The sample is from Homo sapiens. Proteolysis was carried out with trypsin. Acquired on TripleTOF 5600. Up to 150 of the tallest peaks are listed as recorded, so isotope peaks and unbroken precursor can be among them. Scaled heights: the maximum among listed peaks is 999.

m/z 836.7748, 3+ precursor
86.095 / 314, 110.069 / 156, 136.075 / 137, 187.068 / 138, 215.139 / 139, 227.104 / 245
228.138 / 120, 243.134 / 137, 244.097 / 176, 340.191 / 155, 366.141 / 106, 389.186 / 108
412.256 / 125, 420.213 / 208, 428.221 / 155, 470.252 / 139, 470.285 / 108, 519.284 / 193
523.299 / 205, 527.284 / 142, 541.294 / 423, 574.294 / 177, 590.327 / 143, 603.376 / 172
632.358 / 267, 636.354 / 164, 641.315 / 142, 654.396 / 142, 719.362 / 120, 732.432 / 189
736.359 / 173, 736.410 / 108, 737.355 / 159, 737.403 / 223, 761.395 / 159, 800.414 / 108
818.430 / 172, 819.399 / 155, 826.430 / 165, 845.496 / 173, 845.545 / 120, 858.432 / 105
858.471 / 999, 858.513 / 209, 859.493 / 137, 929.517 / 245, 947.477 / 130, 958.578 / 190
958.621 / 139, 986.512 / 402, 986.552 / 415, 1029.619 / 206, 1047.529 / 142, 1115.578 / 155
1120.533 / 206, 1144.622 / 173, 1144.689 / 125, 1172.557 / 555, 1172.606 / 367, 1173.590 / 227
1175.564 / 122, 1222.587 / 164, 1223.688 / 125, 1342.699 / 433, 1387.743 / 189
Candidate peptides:
#1 EIINAIDGIGGLGIGEGAPEIVTGSR: 0.90
Precursor mass error: -8.2 ppm
Bonds covered: 12 of 25
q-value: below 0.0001
Species: Homo sapiens
Ions assigned: 86.095 (imm. L/I), 215.139 (a2), 243.134 (b2), 412.256 (int(IINA)), 420.213 (y4), 470.252 (b4), 519.284 (y5), 541.294 (b5), 826.430 (b8), 858.471 (y8), 929.517 (y9), 986.512 (y10), 1115.578 (y11), 1172.606 (y12), 1342.699 (y14)